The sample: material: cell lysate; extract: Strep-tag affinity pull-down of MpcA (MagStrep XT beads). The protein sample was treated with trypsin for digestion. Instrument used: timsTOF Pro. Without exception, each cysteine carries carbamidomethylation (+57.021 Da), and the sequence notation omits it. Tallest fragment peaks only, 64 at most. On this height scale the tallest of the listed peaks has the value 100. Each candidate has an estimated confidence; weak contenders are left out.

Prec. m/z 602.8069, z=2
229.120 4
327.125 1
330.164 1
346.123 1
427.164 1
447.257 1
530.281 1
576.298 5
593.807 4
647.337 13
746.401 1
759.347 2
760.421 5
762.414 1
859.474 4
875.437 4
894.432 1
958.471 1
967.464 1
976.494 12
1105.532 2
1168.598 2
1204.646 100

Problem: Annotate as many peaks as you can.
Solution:
647.337 → y6
976.494 → y9
576.298 → y5
760.421 → y7
593.807 → prec-H2O^2
875.437 → y8
229.120 → b2
1105.532 → y10
958.471 → y9-H2O
447.257 → y4
346.123 → ETD internal
330.164 → b3

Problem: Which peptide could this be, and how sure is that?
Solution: VETDIAEQTAK (confidence 99%)

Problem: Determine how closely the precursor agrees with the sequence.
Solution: The error is +0.8 ppm relative to the theoretical m/z of 602.8064.

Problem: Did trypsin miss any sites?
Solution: There are none.

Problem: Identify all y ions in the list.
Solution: y4, y5, y6, y7, y8, y9 and y10.

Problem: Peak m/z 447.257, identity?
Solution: Ion y4 is the peak at m/z 447.257: the last 4 residues (QTAK), charge 1+.